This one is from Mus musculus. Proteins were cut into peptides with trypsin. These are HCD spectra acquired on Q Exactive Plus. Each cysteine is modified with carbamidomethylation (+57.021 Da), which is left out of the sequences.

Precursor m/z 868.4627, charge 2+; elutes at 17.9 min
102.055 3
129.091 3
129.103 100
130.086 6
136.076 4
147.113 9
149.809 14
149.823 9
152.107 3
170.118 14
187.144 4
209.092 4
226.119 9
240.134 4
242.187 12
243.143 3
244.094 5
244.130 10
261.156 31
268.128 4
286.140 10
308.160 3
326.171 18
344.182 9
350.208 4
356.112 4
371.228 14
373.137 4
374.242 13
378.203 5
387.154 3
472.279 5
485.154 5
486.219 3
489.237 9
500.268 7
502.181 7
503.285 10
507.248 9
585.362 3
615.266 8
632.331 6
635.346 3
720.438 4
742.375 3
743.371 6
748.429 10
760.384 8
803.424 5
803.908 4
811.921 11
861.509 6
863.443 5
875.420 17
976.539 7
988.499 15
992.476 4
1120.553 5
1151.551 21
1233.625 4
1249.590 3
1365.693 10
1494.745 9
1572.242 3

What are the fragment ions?
129.103 (y1-H2O); 261.156 (y2); 1151.551 (y9); 326.171 (int EK[+86.0368]-H2O); 875.420 (y7); 988.499 (y8); 371.228 (b3); 374.242 (y3); 242.187 (b2); 811.921 (y12++); 1365.693 (y10); 503.285 (y4); 244.130 (y2-NH3); 748.429 (b5); 147.113 (y1); 1494.745 (y11); 507.248 (int EK[+86.0368]Y); 344.182 (int EK[+86.0368]); 489.237 (int EK[+86.0368]Y-H2O); 760.384 (y6); 976.539 (b7); 502.181 (int DQEE); 130.086 (y1-NH3); 743.371 (y6-NH3); 861.509 (b6); 632.331 (y5); 244.094 (int DQ); 378.203 (int K[+86.0368]Y); 472.279 (int KEK[+86.0368]); 350.208 (int K[+86.0368]Y-CO); 373.137 (int DQE); 1233.625 (b9); 136.076 (imm(Y)); 486.219 (int IDQE); 585.362 (b4); 387.154 (int QEE); 102.055 (imm(E)); 742.375 (y6-H2O); 635.346 (int KEK[+86.0368]Y)

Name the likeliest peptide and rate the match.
{"IKEK[+86.0368]YIDQEELNK": "strong"}

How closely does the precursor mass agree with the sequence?
Referenced to the computed m/z of 868.4593, the error is +4.0 ppm.

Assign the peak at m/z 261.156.
You are looking at y2 at m/z 261.156, which corresponds to the last 2 residues (NK), charge 1+.

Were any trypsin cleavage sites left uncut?
Missed cleavage count: 1; located after K2.